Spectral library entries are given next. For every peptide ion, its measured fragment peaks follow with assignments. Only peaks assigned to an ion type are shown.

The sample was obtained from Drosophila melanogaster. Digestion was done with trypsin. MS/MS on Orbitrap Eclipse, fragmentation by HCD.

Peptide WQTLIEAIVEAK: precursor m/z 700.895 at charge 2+
129.10 364 y1-H2O
130.09 96 y1-NH3
147.11 160 y1
159.09 999 imm. W
187.14 74 int. TL-CO
201.12 107 y2-NH3
215.14 147 int. TL
218.15 161 y2
229.12 87 int. VE
230.11 85 int. QT
287.15 93 a2
298.12 440 b2-NH3
314.17 119 int. IEA
315.14 428 b2
343.20 94 int. QTL
347.19 189 y3
398.18 81 b3-H2O
416.19 102 b3
427.25 71 int. LIEA
446.26 296 y4
559.34 103 y5
630.38 200 y6
759.42 360 y7
872.51 387 y8
985.59 233 y9
1086.64 715 y10
1197.67 191 y11-NH3
1214.69 90 y11
Match confidence: 99%

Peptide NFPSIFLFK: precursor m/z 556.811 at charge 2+
120.08 542 imm. F
129.10 166 y1-H2O
130.09 48 y1-NH3
147.11 83 y1
185.09 72 int. PS
201.12 42 int. SI
233.16 33 int. IF-CO
234.12 999 a2
261.16 59 int. IF
262.12 98 b2
280.17 103 int. PSI-H2O
294.18 111 y2
298.18 95 int. PSI
348.19 56 int. SIF
407.27 94 y3
417.25 81 y7-H2O 2+
426.25 283 y7 2+
445.24 141 int. FPSI
554.33 143 y4
667.42 94 y5
705.40 61 int. PSIFLF
754.45 245 y6
851.50 828 y7
Match confidence: 99%